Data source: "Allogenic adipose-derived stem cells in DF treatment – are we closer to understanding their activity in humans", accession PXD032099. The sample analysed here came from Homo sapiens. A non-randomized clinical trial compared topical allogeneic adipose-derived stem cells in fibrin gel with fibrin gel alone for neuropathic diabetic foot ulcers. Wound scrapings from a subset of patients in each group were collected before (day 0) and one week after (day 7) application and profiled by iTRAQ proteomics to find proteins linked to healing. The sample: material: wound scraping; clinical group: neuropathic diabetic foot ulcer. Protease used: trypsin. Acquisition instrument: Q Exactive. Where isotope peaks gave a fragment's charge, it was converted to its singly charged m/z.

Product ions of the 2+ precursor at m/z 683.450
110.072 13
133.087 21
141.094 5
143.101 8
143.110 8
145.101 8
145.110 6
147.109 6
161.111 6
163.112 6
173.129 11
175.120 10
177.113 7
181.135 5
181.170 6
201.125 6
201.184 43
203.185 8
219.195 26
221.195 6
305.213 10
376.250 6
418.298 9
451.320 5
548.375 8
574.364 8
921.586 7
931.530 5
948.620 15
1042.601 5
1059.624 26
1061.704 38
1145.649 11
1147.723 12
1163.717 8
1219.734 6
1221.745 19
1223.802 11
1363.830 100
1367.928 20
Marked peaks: -
Best candidate: no confident match